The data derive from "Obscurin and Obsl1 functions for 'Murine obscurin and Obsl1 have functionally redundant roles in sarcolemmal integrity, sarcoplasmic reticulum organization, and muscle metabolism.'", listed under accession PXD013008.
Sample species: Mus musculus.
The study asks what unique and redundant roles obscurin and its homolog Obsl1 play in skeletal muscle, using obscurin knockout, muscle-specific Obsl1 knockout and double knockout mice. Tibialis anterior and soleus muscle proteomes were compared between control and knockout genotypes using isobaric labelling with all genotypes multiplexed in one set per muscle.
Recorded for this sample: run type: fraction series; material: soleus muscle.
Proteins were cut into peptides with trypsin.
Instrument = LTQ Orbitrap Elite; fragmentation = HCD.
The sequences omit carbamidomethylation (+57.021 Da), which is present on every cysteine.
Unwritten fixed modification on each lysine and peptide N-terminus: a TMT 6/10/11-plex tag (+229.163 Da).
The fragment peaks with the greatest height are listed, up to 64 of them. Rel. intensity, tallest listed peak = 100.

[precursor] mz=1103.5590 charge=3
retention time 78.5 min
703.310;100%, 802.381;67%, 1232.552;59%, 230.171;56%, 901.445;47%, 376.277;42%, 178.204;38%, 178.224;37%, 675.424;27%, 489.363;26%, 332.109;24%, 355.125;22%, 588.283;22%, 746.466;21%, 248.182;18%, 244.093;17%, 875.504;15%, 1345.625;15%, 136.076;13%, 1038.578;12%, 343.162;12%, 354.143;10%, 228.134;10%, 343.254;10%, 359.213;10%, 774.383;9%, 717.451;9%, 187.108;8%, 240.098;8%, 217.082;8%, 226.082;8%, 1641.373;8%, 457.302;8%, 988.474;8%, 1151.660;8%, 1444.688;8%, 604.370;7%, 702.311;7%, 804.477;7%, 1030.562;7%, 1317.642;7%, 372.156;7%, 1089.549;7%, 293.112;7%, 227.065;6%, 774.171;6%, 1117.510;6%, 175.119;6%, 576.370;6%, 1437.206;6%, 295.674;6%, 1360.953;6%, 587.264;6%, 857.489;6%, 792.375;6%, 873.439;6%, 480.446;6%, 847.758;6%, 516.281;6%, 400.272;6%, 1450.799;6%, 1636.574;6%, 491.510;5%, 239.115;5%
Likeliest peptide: ENDDVVSEDLVQQDVQDLYEAGELK - 0.90
Chemical formula: C136[13C]8H228N32[15N]2O54
Monoisotopic mass: 3307.6349 Da
Cleavages seen: 17 of 24
Neutral mass: 3307.655 Da
Order not fixed by the main ion series: N2-D3, Q12-D17, G22-E23
Labelled peaks: b4 at 703.310, b5 at 802.381, b9 at 1232.552, tag ion at 230.171, b6 at 901.445, y1 at 376.277, y4 at 675.424, y2 at 489.363, int. SED at 332.109, b3 at 588.283, y5 at 746.466, int. QD at 244.093, y6 at 875.504, b10 at 1345.625, immonium Y at 136.076, y7 at 1038.578, int. QDV at 343.162, int. VQ at 228.134, b1 at 359.213, a5 at 774.383, int. VS at 187.108, int. SE at 217.082, b7 at 988.474, y8 at 1151.660, b11 at 1444.688, a10 at 1317.642, int. YE at 293.112, b8 at 1117.510, y6-18 at 857.489